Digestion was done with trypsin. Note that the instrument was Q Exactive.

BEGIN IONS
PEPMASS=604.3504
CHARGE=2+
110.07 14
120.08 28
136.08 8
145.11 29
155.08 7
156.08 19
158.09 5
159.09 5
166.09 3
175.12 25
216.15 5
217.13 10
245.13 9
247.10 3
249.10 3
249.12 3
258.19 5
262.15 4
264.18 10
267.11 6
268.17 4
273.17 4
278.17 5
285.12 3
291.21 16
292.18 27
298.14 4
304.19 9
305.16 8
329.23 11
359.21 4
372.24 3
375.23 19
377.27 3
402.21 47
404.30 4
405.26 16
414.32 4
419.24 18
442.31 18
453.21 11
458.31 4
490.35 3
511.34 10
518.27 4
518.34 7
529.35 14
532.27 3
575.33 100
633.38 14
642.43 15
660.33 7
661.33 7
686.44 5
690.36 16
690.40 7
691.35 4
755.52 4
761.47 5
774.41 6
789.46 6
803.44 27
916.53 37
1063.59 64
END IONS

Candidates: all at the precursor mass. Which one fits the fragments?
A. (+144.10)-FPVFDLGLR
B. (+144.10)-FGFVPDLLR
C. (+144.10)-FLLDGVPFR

Answer: C

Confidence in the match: confident
Assignments: 575.33 [y_5] | 402.21 [y_3-NH3] | 916.53 [y_8] | 145.11 [intact tag] | 120.08 [immonium F] | 292.18 [b_1] | 803.44 [y_7] | 175.12 [y_1] | 419.24 [y_3] | 405.26 [b_2] | 690.36 [y_6] | 633.38 [b_4] | 217.13 [internal-PF-CO] | 264.18 [a_1] | 245.13 [internal-PF] | 305.16 [y_2-NH3] | 518.34 [b_3] | 789.46 [b_6] | 158.09 [y_1-NH3] | 761.47 [a_6] | 490.35 [a_3] | 377.27 [a_2]